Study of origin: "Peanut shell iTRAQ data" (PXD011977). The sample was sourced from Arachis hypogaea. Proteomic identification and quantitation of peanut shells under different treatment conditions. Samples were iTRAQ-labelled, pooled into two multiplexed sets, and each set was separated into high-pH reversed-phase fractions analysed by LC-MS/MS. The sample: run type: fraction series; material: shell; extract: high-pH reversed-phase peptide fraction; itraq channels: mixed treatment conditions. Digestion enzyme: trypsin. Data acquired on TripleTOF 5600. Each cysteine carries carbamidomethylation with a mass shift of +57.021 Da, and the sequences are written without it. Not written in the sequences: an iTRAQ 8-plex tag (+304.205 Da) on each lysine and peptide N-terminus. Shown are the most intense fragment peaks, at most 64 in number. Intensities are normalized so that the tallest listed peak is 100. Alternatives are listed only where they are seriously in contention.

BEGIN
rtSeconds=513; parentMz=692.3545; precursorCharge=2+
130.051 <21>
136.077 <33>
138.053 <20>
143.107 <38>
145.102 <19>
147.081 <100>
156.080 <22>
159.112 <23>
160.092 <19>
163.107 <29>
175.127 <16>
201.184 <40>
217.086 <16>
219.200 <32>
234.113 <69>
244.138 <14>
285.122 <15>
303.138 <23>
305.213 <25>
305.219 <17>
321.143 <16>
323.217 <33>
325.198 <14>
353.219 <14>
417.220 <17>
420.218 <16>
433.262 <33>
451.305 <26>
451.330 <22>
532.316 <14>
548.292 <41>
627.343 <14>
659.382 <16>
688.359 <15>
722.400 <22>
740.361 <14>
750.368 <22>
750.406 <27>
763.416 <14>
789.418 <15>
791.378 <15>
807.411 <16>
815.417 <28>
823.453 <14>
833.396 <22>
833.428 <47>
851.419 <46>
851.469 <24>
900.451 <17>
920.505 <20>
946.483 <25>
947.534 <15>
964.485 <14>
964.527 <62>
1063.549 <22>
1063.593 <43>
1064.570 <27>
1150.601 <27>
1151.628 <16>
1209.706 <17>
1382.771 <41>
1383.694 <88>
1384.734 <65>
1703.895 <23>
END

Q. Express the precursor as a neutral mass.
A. (m/z − 1.00728) × 2 = 1382.694 Da.

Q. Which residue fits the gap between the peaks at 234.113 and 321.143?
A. Subtraction gives 87.030, which matches the residue mass of serine (S) (87.032).

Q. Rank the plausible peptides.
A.
#1 QDTTTLVSSQ 0.98

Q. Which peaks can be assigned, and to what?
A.
* 234.11 = y2
* 964.53 = b6
* 833.43 = b5-H2O
* 1063.59 = b7
* 548.29 = b2
* 750.41 = b4
* 305.21 = tag ion
* 722.40 = a4
* 130.05 = y1-NH3
* 217.09 = y2-NH3
* 321.14 = y3

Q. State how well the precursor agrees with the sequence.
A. A theoretical m/z of 692.3671 puts the error at -18.2 ppm.

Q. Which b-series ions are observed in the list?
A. b2, b4, b6 and b7.

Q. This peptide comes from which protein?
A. signal peptidase I (Ahy_A03g014392, A0A445DXM4), residues 327 to 336; the same sequence is also encoded elsewhere (other genes: 1).

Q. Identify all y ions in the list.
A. y2 and y3.